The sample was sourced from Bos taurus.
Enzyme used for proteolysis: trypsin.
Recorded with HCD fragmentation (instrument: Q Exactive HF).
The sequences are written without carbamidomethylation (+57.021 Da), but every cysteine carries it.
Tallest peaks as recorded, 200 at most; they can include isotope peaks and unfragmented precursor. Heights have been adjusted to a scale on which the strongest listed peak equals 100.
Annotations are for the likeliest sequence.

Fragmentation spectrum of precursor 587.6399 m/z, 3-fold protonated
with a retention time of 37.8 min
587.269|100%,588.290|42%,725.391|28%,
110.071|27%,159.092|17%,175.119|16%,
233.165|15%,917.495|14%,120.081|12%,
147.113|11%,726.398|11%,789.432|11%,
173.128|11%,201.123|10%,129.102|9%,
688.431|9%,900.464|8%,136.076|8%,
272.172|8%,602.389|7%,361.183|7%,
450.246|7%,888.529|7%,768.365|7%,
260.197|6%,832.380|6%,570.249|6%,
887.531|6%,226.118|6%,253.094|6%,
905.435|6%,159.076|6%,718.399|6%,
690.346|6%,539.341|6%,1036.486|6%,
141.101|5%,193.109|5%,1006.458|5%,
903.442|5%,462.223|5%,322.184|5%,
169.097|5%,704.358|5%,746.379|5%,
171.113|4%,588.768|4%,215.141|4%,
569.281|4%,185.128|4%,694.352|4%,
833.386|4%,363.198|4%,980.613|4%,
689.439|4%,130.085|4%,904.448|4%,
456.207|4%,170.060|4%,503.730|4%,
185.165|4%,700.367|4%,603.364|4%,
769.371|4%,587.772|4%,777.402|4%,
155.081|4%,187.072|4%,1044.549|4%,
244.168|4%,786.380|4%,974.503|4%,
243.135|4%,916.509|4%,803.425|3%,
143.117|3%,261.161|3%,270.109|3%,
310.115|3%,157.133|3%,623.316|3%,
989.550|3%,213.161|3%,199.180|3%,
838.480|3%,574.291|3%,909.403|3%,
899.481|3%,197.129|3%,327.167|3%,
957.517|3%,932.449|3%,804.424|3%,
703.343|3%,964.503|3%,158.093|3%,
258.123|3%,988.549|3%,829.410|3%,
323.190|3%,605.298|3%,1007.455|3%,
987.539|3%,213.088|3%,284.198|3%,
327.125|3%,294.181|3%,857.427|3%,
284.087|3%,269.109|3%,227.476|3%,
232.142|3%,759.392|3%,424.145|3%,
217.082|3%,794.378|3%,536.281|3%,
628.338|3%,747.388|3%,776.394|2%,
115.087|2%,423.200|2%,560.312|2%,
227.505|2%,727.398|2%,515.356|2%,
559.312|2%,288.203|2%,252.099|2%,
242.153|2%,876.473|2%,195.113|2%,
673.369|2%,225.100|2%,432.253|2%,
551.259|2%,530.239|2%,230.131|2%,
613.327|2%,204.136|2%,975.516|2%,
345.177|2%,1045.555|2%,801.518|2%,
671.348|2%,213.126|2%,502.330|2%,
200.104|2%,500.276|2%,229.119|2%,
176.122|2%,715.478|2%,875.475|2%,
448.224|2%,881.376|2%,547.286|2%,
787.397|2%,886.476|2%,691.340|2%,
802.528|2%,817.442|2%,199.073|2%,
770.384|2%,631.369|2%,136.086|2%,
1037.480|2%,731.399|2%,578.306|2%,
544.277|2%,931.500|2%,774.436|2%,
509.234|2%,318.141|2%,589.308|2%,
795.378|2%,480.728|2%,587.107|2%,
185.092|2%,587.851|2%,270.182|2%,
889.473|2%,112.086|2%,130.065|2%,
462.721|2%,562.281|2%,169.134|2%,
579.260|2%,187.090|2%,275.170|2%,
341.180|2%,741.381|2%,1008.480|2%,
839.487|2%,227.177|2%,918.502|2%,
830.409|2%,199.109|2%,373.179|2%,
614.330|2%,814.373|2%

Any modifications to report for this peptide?
None to report.

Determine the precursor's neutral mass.
M = (m/z − 1.00728) × 3 = 1759.898 Da.

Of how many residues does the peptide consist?
Number of residues: 15.

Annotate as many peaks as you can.
110.071 H immonium, 112.086 R-NH3 immonium, 136.076 Y immonium, 158.093 y1-NH3, 175.119 y1, 176.122 y1 M+1, 225.100 a2, 253.094 b2, 272.172 y2, 284.198 int. GLL, 310.115 b3, 363.198 y6²⁺, 423.200 b4, 462.223 b8²⁺, 462.721 b8²⁺ M+1, 536.281 b5, 613.327 y10²⁺, 623.316 b6, 628.338 y5, 725.391 y6, 726.398 y6 M+1, 727.398 y6 M+2, 768.365 b7-H2O, 769.371 b7-H2O M+1, 786.380 b7, 838.480 y7, 839.487 y7 M+1, 905.435 b8-H2O

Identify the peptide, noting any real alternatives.
1. DHGLLSYHIPQVEPR (very strong, 99%)

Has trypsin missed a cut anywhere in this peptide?
No missed cleavages.

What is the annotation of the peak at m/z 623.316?
The annotation at m/z 623.316 is b6, which stands for the first 6 residues (DHGLLS), charge 1+.

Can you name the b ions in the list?
b2, b3, b4, b5, b6, b7 and b8.